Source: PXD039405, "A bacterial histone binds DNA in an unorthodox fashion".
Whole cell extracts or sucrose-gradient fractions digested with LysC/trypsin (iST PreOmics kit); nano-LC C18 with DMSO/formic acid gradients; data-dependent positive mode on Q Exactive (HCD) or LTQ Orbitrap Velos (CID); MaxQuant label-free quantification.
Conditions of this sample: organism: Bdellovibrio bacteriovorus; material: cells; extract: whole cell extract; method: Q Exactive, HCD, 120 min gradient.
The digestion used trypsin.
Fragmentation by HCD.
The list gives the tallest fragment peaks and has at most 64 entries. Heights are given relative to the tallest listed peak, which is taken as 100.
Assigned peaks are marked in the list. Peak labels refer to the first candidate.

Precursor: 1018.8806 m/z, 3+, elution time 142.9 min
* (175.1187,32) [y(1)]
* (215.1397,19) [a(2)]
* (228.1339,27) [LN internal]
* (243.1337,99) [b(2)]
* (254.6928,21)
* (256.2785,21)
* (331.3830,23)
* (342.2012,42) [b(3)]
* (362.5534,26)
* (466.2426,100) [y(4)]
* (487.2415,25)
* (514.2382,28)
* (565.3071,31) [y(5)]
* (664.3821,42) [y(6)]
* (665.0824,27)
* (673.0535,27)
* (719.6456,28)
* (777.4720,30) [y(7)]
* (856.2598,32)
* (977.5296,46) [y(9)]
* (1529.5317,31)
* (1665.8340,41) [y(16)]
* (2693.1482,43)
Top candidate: IEVLNPDLPIATLGANANFNAEIVVSFGR [high]
Modifications: none
Chemical formula: C138H220N36O42
Theoretical neutral mass: 3053.6186 Da
Precursor mass error: +0.5 ppm
Intensity explained: 61%
Bond coverage: 9 of 28
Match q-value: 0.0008
Organism: Bdellovibrio bacteriovorus
Precursor neutral mass: 3053.620 Da
Order taken from the database: I1-E2, L4-L13, G14-N20, A21-E22, S26-G28